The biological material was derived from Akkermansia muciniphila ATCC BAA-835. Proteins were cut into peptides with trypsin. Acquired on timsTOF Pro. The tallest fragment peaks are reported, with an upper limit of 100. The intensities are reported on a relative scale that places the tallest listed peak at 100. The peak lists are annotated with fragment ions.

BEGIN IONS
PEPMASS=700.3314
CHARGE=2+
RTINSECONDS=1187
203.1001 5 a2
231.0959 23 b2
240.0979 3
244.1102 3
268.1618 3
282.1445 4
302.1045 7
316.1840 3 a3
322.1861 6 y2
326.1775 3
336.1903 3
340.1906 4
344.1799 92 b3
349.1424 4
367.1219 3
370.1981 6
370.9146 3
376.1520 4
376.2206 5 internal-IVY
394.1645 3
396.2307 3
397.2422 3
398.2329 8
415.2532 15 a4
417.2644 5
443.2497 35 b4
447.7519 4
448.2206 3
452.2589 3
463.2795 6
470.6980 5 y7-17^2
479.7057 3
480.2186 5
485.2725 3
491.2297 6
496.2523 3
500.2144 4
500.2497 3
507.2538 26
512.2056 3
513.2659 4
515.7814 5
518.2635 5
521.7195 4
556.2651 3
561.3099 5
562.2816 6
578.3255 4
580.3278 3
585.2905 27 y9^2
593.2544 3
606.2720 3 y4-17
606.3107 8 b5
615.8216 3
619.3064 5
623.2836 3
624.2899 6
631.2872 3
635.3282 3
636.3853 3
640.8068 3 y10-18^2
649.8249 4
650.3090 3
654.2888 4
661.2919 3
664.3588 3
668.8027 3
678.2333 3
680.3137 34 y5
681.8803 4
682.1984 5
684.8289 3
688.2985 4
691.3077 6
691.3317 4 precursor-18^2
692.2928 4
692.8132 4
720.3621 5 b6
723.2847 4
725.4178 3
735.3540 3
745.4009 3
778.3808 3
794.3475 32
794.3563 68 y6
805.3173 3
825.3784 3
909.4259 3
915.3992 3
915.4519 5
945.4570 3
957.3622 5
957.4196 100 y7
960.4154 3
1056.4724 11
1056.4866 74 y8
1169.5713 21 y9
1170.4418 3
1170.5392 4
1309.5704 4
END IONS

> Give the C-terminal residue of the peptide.
Arginine, i.e. R.

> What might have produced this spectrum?
TEIVYNGDWFR [confident]

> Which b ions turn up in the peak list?
b2, b3, b4, b5 and b6.

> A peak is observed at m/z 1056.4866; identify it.
The signal at m/z 1056.4866 is annotated y8: the last 8 residues (VYNGDWFR), charge 1+.

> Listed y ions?
y2, y5, y6, y7, y8 and y9.

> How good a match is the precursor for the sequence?
The computed m/z is 700.3357; the error is therefore -6.1 ppm.